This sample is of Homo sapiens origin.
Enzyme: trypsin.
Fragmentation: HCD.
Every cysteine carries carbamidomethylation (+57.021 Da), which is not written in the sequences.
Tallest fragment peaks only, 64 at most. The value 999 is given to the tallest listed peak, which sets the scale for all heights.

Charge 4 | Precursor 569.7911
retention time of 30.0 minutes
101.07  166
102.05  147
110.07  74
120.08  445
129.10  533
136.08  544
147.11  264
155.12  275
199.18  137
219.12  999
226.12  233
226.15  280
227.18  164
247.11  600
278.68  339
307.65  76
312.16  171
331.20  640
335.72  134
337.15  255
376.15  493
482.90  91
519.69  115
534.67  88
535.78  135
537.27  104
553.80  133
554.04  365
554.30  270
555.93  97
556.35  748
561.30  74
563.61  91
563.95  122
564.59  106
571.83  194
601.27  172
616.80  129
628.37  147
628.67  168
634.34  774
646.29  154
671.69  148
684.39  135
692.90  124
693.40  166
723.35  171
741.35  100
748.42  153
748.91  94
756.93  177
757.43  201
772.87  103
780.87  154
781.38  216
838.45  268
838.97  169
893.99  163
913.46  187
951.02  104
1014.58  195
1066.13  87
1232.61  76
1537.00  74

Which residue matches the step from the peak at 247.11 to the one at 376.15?
The separation is 129.04, consistent with glutamate (E) at residue mass 129.04.

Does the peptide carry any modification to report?
Modified: yes (oxidation on M1).

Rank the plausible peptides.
{"M[Oxidation]VEPQYQELKSEEIPKPSK": "confident, 99%"}

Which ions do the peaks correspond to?
101.07 = immonium Q, 102.05 = immonium E, 129.10 = y1-H2O, 136.08 = immonium Y, 147.11 = y1, 219.12 = a2, 226.12 = internal-PQ, 226.15 = internal-PK, 247.11 = b2, 278.68 = y5^2, 312.16 = b3-CH4SO, 331.20 = y3, 376.15 = b3, 553.80 = parent-CH4SO^4, 556.35 = y5, 571.83 = y10^2, 601.27 = b5, 628.37 = y11^2, 634.34 = y16^3, 838.45 = y14^2

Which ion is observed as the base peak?
The annotation at m/z 219.12 is a2, which stands for the first 2 residues (MV), charge 1+, minus CO.

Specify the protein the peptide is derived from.
Pirin (PIR, O00625), residues 126 to 144.